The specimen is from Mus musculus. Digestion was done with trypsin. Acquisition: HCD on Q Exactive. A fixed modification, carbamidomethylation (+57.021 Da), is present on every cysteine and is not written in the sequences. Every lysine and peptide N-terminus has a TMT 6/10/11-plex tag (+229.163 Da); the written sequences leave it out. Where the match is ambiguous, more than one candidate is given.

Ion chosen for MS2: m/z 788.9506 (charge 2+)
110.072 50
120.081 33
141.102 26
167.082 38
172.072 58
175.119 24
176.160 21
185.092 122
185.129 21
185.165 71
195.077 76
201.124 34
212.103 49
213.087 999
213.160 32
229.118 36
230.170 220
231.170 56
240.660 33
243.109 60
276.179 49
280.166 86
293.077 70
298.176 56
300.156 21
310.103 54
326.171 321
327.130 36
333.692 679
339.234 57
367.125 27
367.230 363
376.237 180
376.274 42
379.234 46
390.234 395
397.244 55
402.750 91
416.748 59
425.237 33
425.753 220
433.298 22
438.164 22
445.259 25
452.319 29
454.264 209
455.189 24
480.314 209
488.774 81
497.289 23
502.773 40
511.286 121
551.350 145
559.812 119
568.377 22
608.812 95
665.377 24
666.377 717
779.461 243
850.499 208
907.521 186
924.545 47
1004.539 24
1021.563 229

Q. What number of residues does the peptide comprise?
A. The peptide is 13 residues long.

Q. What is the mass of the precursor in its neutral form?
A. (m/z − 1.00728) × 2 = 1575.887 Da.

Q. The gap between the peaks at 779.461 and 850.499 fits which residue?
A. With a residue mass of 71.037, alanine (A) matches the gap of 71.038.

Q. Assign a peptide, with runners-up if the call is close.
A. HIADLAGNPDLVL (very high)

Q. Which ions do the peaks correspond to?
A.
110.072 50 imm(H)
120.081 33 none
141.102 26 none
167.082 38 none
172.072 58 internal-GN
175.119 24 none
176.160 21 none
185.092 122 internal-PD-CO
185.129 21 internal-IA
185.165 71 none
195.077 76 none
201.124 34 internal-DL-CO
212.103 49 internal-NP
213.087 999 internal-PD
213.160 32 y2-H2O
229.118 36 internal-DL
230.170 220 intact tag
231.170 56 y2
240.660 33 none
243.109 60 internal-AGN
276.179 49 none
280.166 86 none
293.077 70 none
298.176 56 none
300.156 21 internal-IAD
310.103 54 none
326.171 321 internal-PDL
327.130 36 internal-NPD
333.692 679 none
339.234 57 a1
367.125 27 none
367.230 363 b1
376.237 180 none
376.274 42 none
379.234 46 none
390.234 395 none
397.244 55 none
402.750 91 none
416.748 59 b6-H2O++
425.237 33 internal-PDLV
425.753 220 b6++
433.298 22 none
438.164 22 none
445.259 25 b7-H2O++
452.319 29 a2
454.264 209 b7++
455.189 24 none
480.314 209 b2
488.774 81 none
497.289 23 none
502.773 40 b8-NH3++
511.286 121 b8++
551.350 145 b3
559.812 119 b9++
568.377 22 none
608.812 95 b10-NH3++
665.377 24 none
666.377 717 b4
779.461 243 b5
850.499 208 b6
907.521 186 b7
924.545 47 none
1004.539 24 b8-NH3
1021.563 229 b8

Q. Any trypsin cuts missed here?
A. Missed sites: 0.

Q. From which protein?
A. Beta-enolase (Eno3, P21550), residues 133 to 145.